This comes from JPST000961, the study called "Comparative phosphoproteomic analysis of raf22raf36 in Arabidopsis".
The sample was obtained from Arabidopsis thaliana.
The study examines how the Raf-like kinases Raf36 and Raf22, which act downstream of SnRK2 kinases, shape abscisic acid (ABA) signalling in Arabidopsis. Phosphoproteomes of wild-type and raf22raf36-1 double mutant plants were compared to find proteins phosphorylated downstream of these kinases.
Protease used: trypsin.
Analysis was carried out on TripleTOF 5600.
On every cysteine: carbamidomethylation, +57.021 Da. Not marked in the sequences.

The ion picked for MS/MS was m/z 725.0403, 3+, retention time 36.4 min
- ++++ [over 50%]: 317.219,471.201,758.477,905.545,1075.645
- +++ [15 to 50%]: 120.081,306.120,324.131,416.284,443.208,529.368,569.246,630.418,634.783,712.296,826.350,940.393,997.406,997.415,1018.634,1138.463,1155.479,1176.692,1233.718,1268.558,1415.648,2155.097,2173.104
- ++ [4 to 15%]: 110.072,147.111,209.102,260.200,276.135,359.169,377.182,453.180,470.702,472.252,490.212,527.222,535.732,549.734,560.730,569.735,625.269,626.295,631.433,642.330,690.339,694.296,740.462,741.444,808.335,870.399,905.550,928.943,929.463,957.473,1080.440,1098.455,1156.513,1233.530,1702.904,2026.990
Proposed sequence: HADFPGSNNGTGLFQTIVGLK, probability 0.99
Molecular formula: C97H149N27O30; Intensity explained: 86%; Backbone bonds with an ion: 18 of 20; Protein: Phosphoribulokinase, chloroplastic (At1g32060, P25697); Position in protein: 354-374; Species: Arabidopsis thaliana
Identified fragments: 110.07 -> H immonium, 120.08 -> F immonium, 147.11 -> y1, 209.10 -> b2, 260.20 -> y2, 276.14 -> internal-FQ, 306.12 -> b3-H2O, 317.22 -> y3, 324.13 -> b3, 359.17 -> internal-FQT-H2O, 377.18 -> internal-FQT, 416.28 -> y4, 453.18 -> b4-H2O, 470.70 -> b9++, 471.20 -> b4, 490.21 -> b10-H2O++, 527.22 -> internal-PGSNNG, 529.37 -> y5, 549.73 -> b11++, 569.25 -> b12-H2O++, 569.74 -> b12-NH3++, 625.27 -> b6, 630.42 -> y6, 634.78 -> b13++, 694.30 -> b7-H2O, 712.30 -> b7, 740.46 -> y7-H2O, 741.44 -> y7-NH3, 758.48 -> y7, 808.34 -> b8-H2O, 826.35 -> b8, 870.40 -> b17-H2O++, 905.55 -> y8, 928.94 -> b18++, 940.39 -> b9, 957.47 -> b19++, 997.42 -> b10, 1018.63 -> y9, 1075.65 -> y10, 1080.44 -> b11-H2O, 1098.46 -> b11, 1138.46 -> b12-NH3, 1155.48 -> b12, 1176.69 -> y11, 1233.72 -> y12, 1268.56 -> b13, 1415.65 -> b14, 1702.90 -> y17, 2026.99 -> b20, 2173.10 -> p